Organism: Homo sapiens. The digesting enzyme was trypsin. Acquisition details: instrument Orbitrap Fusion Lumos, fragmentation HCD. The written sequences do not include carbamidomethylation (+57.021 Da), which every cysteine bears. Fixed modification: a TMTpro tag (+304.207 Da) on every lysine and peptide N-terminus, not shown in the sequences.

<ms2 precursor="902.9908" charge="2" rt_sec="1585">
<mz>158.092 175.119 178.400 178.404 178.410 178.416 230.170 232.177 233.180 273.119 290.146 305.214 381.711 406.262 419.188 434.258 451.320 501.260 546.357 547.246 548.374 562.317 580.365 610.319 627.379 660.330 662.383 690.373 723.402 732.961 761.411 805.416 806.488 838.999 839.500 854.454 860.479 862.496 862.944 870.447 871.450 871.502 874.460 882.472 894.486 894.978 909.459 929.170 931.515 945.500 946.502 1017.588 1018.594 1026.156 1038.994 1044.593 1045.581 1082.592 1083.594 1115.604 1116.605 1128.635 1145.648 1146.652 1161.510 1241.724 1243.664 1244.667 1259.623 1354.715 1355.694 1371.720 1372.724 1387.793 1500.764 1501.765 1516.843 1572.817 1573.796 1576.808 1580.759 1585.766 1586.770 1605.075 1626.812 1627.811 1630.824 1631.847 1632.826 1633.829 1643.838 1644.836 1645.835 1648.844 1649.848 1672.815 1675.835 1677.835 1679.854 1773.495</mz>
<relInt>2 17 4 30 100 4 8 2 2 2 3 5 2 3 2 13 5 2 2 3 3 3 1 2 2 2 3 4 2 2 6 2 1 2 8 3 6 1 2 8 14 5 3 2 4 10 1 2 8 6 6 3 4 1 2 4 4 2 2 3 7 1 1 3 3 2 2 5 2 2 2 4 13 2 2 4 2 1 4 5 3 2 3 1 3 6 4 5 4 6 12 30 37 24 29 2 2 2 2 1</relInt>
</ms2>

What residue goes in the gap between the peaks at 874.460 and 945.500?
The gap amounts to 71.040; the matching residue is alanine (A) at residue mass 71.037.

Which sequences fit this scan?
EQQAVALTLQEDR
Confidence in the match: 99%

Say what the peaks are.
{"y1": 175.119, "b1": 434.258, "b6": 931.515, "b4": 761.411, "y8 13C": 946.502, "b5": 860.479, "y8": 945.500, "intact tag": 305.214, "b3": 690.373, "y12": 1371.720, "b7": 1044.593, "b2": 562.317, "y7": 874.460, "y10": 1115.604, "y2": 290.146, "a3": 662.383, "y4": 547.246, "a1": 406.262, "y11": 1243.664, "y3": 419.188, "y2-NH3": 273.119, "y1-NH3": 158.092, "y5": 660.330, "b8": 1145.648}

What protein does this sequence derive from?
Protein PAXX (PAXX, Q9BUH6), residues 81 to 93.

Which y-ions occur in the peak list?
y1, y2, y3, y4, y5, y7, y8, y10, y11 and y12.